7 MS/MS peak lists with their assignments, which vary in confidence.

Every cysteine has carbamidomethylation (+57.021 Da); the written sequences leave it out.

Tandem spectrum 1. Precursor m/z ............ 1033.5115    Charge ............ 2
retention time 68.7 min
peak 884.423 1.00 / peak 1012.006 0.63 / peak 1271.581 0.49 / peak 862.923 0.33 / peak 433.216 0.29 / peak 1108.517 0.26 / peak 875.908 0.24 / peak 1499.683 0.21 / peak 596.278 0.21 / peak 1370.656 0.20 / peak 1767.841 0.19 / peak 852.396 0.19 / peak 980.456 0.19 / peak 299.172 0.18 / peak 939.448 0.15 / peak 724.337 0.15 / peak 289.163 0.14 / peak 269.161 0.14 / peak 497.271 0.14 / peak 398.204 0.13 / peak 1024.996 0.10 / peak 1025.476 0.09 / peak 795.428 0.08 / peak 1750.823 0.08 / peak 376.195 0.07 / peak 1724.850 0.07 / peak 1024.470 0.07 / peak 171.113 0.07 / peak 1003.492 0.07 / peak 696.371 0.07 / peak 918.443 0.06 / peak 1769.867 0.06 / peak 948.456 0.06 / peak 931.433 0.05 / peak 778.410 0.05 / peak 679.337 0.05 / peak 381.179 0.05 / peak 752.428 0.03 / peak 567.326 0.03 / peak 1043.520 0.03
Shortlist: {"VAQPK[+43.0058]EVYQQQQYGSGGR": 0.99}
Organism: Homo sapiens
Identified fragments: {"171.11": "b_2+", "269.16": "int PK[+43.0058]", "289.16": "y_3+", "299.17": "b_3+", "376.20": "y_4+", "398.20": "int PK[+43.0058]E", "433.22": "y_5+", "497.27": "int PK[+43.0058]EV", "567.33": "b_5+", "596.28": "y_6+", "679.34": "b_6-NH3+", "696.37": "b_6+", "724.34": "y_7+", "778.41": "b_7-NH3+", "795.43": "b_7+", "852.40": "y_8+", "875.91": "y_15-NH3++", "884.42": "y_15++", "939.45": "y_16-H2O++", "948.46": "y_16++", "980.46": "y_9+", "1025.00": "parent-NH3++", "1108.52": "y_10+", "1271.58": "y_11+", "1370.66": "y_12+", "1499.68": "y_13+", "1750.82": "y_15-NH3+", "1767.84": "y_15+"}

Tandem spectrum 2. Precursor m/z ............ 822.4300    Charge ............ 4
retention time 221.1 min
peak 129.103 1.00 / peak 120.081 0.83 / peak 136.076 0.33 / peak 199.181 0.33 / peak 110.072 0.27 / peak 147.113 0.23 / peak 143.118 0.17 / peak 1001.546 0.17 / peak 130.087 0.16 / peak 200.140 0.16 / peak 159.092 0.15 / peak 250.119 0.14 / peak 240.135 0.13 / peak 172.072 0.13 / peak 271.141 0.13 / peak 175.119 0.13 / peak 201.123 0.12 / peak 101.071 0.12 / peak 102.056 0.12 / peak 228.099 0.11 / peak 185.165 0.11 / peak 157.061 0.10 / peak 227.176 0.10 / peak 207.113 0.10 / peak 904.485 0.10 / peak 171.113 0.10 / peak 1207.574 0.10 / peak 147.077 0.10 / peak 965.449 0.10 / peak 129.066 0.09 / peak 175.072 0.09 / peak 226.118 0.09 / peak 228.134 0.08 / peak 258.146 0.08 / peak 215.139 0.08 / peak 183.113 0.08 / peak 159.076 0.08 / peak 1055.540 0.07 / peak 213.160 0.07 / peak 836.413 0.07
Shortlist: {"SSASDGFKANLVFKEIEKKLEEEGEQFVK": 0.60}
Identified fragments: {"101.07": "imm. Q", "102.06": "imm. E", "120.08": "imm. F", "129.10": "y_1-H2O+", "130.09": "y_1-NH3+", "147.08": "a_2+", "147.11": "y_1+", "157.06": "b_2-H2O+", "175.07": "b_2+", "228.10": "b_3-H2O+", "836.41": "y_7+", "965.45": "b_10+", "1055.54": "y_17++", "1207.57": "y_10+"}

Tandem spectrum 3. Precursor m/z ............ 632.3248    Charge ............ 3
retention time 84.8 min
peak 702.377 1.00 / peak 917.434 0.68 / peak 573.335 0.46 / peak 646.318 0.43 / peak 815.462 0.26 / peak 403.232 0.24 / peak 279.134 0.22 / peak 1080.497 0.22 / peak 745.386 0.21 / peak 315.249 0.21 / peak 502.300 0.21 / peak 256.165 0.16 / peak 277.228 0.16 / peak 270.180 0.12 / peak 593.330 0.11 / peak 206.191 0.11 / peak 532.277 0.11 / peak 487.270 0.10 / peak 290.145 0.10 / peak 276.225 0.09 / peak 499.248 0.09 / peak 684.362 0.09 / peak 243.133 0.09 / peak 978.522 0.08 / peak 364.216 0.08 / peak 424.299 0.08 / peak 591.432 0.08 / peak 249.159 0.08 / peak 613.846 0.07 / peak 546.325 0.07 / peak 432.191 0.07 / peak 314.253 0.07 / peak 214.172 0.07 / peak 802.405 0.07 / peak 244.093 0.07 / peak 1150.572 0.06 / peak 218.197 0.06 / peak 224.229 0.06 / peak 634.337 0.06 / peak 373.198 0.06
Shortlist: {"LRDFNVGDYIQ[+0.9840]AVLDR": 0.99}
Organism: Homo sapiens
Identified fragments: {"243.13": "int IQ[+0.9840]", "290.15": "y_2+", "373.20": "b_6++", "403.23": "y_3+", "502.30": "y_4+", "573.34": "y_5+", "646.32": "b_5+", "684.36": "y_6-H2O+", "702.38": "y_6+", "745.39": "b_6+", "802.41": "b_7+", "815.46": "y_7+", "917.43": "b_8+", "978.52": "y_8+", "1080.50": "b_9+", "1150.57": "y_10+"}

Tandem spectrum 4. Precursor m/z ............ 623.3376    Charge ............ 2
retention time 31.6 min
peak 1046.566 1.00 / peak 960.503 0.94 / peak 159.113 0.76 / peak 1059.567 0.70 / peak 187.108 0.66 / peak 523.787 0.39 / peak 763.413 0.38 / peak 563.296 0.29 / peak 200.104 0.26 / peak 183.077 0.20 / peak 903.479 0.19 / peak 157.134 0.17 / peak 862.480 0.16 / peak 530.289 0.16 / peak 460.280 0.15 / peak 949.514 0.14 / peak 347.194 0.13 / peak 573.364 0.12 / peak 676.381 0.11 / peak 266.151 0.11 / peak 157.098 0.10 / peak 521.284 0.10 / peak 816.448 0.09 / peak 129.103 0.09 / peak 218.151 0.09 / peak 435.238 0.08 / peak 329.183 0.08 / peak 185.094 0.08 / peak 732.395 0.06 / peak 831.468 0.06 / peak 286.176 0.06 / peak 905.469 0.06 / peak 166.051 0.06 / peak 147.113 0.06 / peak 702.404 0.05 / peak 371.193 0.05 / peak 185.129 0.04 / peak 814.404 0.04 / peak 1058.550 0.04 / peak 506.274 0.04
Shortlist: {"SVVGSNQ[+0.9840]LIEAK": 0.90, "SVVGSN[+0.9840]QLIEAK": 0.10}
The doubt is over which residue is modified.
Organism: Homo sapiens
Identified fragments for the leading candidate: {"129.10": "y_1-H2O+", "147.11": "y_1+", "157.10": "int VG", "159.11": "a_2+", "187.11": "b_2+", "218.15": "y_2+", "286.18": "b_3+", "329.18": "y_3-H2O+", "347.19": "y_3+", "460.28": "y_4+", "521.28": "y_10-H2O++", "530.29": "y_10++", "573.36": "y_5+", "702.40": "y_6+", "816.45": "y_7+", "903.48": "y_8+", "960.50": "y_9+", "1059.57": "y_10+"}

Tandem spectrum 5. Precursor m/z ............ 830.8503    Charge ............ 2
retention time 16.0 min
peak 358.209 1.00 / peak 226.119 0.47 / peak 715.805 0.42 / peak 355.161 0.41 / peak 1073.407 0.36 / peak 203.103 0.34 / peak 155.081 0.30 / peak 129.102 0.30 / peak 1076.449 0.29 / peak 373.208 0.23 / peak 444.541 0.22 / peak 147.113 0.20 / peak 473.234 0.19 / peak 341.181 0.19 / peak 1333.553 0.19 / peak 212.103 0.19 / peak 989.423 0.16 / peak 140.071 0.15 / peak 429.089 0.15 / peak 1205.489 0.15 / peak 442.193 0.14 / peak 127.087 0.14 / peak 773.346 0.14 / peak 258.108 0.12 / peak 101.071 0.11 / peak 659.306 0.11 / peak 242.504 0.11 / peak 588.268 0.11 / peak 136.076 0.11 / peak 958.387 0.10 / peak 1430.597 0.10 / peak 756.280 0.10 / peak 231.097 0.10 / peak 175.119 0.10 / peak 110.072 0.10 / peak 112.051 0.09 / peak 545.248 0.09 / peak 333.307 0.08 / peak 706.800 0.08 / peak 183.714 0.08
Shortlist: {"TEPGAESSENADDPNK": 0.99}
Organism: Homo sapiens
Identified fragments: {"127.09": "int PG-CO", "129.10": "y_1-H2O+", "147.11": "y_1+", "155.08": "int PG", "203.10": "a_2+", "212.10": "int PN", "226.12": "int PGA", "231.10": "b_2+", "258.11": "int GAE", "341.18": "y_3-NH3+", "355.16": "int EPGA", "358.21": "y_3+", "442.19": "int PGAES", "473.23": "y_4+", "588.27": "y_5+", "659.31": "y_6+", "706.80": "y_14-H2O++", "715.81": "y_14++", "773.35": "y_7+", "989.42": "y_9+", "1076.45": "y_10+", "1205.49": "y_11+", "1333.55": "y_13+", "1430.60": "y_14+"}

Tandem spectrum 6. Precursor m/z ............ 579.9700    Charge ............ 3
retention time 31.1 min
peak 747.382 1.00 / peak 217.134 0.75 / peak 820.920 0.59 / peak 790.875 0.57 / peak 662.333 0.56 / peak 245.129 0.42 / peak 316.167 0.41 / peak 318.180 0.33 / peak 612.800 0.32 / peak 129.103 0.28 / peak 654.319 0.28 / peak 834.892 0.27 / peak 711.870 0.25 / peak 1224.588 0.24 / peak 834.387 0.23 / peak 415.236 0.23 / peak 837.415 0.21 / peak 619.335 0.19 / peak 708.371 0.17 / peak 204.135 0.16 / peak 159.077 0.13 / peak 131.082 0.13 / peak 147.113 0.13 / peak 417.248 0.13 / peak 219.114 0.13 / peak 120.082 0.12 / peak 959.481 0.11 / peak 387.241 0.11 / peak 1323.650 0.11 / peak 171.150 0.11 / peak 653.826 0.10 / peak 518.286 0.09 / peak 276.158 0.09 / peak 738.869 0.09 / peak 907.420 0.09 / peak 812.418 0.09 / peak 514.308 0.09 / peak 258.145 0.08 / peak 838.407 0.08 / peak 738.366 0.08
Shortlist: {"PFAVVGSDKEYQVNGK": 0.90}
Organism: Homo sapiens
Identified fragments: {"120.08": "imm. F", "129.10": "y_1-H2O+", "147.11": "y_1+", "204.14": "y_2+", "217.13": "a_2+", "219.11": "int FA", "245.13": "b_2+", "258.15": "int KE", "316.17": "b_3+", "318.18": "y_3+", "387.24": "a_4+", "415.24": "b_4+", "417.25": "y_4+", "514.31": "b_5+", "612.80": "y_11++", "653.83": "y_12-NH3++", "662.33": "y_12++", "708.37": "y_6+", "711.87": "y_13++", "738.87": "y_14-NH3++", "747.38": "y_14++", "820.92": "y_15++", "837.42": "y_7+", "1224.59": "y_11+", "1323.65": "y_12+"}

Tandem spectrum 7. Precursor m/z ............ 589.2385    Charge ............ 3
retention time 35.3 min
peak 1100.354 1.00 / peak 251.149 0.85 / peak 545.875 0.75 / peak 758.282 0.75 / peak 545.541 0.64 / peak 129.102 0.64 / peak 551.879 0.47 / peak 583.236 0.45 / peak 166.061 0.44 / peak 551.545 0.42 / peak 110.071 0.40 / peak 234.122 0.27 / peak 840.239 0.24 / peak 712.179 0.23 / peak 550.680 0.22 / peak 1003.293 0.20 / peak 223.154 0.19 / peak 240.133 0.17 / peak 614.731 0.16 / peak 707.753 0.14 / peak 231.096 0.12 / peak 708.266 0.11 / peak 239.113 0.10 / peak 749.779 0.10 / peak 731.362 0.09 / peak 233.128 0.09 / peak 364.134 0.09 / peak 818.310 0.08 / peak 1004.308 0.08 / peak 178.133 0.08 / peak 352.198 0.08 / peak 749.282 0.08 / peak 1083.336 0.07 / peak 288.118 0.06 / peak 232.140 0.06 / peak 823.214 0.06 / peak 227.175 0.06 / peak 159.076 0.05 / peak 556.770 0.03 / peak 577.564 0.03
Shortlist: {"IHTGEKPYECN[+0.9840]ECQ": 0.70, "IHTGEKPYECNECQ[+0.9840]": 0.20}
The doubt is over which residue is modified.
Organism: Homo sapiens
Identified fragments for the leading candidate: {"110.07": "imm. H", "159.08": "int TG", "223.15": "a_2+", "239.11": "int HT", "251.15": "b_2+", "288.12": "int TGE", "352.20": "b_3+", "551.55": "y_13+++", "551.88": "y_13+++ iso1", "583.24": "parent-H2O+++", "614.73": "y_9++", "707.75": "y_11++", "749.28": "y_12-H2O++", "749.78": "y_12-NH3++", "758.28": "y_12++", "818.31": "y_13-NH3++", "823.21": "y_6-NH3+", "840.24": "y_6+", "1003.29": "y_7+", "1083.34": "y_8-NH3+", "1100.35": "y_8+"}

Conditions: The sample material stems from Homo sapiens. Frag. method: HCD.